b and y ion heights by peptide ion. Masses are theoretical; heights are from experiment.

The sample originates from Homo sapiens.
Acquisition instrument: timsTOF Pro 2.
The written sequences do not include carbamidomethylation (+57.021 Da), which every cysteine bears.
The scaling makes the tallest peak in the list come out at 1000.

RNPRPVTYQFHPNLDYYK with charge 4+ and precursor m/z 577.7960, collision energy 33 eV
271.151:51 = b(2); 310.176:249 = y(2)
311.183:142 = b(5)(2+); 360.717:112 = b(6)(2+)
411.241:228 = b(7)(2+); 473.239:513 = y(3)
492.772:340 = b(8)(2+); 524.305:249 = b(4)
556.802:437 = b(9)(2+); 588.266:107 = y(4)
630.336:203 = b(10)(2+); 698.865:1000 = b(11)(2+)
701.350:274 = y(5); 744.351:406 = y(11)(2+)
815.393:66 = y(6); 821.474:167 = b(7)
912.446:386 = y(7); 1049.505:122 = y(8)
1112.596:112 = b(9); 1259.664:107 = b(10)

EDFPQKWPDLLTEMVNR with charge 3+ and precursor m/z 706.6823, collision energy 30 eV
289.162:460 = y(2); 375.184:513 = y(6)(2+)
388.230:752 = y(3); 392.145:203 = b(3)
514.745:1000 = b(8)(2+); 519.271:389 = y(4)
572.259:221 = b(9)(2+); 594.308:292 = y(10)(2+)
617.257:407 = b(5); 628.801:389 = b(10)(2+)
648.313:699 = y(5); 685.343:186 = b(11)(2+)
687.348:239 = y(11)(2+); 735.867:248 = b(12)(2+)
745.352:336 = b(6); 749.361:823 = y(6)
751.395:106 = y(12)(2+); 800.388:407 = b(13)(2+)
862.445:248 = y(7); 863.951:212 = y(14)(2+)
865.908:97 = b(14)(2+); 931.431:203 = b(7)
937.485:212 = y(15)(2+); 975.529:186 = y(8)
1028.484:195 = b(8); 1090.556:230 = y(9)
1143.510:372 = b(9); 1187.609:292 = y(10)
1256.595:389 = b(10); 1373.688:274 = y(11)

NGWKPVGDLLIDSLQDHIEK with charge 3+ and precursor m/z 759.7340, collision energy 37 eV
358.151:554 = b(3); 389.239:355 = y(3)
427.711:653 = b(8)(2+); 441.738:488 = y(7)(2+)
484.253:397 = b(9)(2+); 485.254:347 = y(8)(2+)
486.246:339 = b(4); 526.298:298 = y(4)
540.795:810 = b(10)(2+); 542.767:380 = y(9)(2+)
597.338:421 = b(11)(2+); 599.309:694 = y(10)(2+)
641.325:198 = y(5); 655.851:479 = y(11)(2+)
682.367:190 = b(6); 739.389:223 = b(7)
769.384:314 = y(6); 854.416:479 = b(8)
882.468:99 = y(7); 896.478:83 = y(16)(2+)
960.525:182 = y(17)(2+); 967.500:83 = b(9)
969.500:91 = y(8); 1080.584:83 = b(10)
1084.527:1000 = y(9); 1197.611:405 = y(10)
1308.695:174 = b(12)